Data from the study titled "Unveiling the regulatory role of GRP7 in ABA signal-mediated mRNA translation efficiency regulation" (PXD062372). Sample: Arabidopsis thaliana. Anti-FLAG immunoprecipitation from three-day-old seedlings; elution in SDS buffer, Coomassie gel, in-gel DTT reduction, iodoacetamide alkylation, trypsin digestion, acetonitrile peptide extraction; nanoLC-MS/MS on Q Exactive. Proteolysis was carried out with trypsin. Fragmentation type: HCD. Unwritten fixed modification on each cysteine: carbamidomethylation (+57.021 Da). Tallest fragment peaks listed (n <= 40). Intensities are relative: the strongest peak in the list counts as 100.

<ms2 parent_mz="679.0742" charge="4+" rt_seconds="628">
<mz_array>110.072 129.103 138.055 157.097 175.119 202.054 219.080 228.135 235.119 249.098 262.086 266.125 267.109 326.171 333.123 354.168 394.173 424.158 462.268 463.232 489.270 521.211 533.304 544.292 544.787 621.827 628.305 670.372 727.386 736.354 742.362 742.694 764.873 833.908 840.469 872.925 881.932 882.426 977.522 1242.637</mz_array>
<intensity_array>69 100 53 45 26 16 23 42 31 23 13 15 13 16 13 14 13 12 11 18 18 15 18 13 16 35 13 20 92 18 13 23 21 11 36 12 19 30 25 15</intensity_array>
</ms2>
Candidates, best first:
* GVAM[Oxidation]NPVEHPHGGGN[Deamidated]HQHIGHASTVR [probable, 90%]
Calculated mass: 2712.2688 Da
Intensity explained: 83%
Bond coverage: 12 of 25
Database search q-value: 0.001
Residues the ladder does not order: G1-V2, M4-N5, P6-H9, P10-H11, G12-N15, H16-Q17, G20-H21, S23-V25
Interpreted peaks: 175.119 y1, 462.268 y4, 533.304 y5, 727.386 y7, 840.469 y8, 977.522 y9, 489.270 y9 2+, 1242.637 y11, 621.827 y11 2+, 764.873 y15 2+, 881.932 y17 2+, 742.362 y21 3+, 157.097 b2, 228.135 b3, 544.292 y10-H2O 2+, 544.787 y10-NH3 2+, 872.925 y17-H2O 2+, 129.103 a2, 219.080 AM[Oxidation] internal, 235.119 HP internal, 249.098 EH-H2O internal, 262.086 M[Oxidation]N internal, 266.125 HQ internal, 267.109 EH internal, 326.171 PVE internal, 333.123 AM[Oxidation]N internal, 463.232 PVEH internal, 521.211 PHGGGN[Deamidated] internal, 110.072 immonium H, 742.694 y21 3+ M+1, 882.426 y17 2+ M+1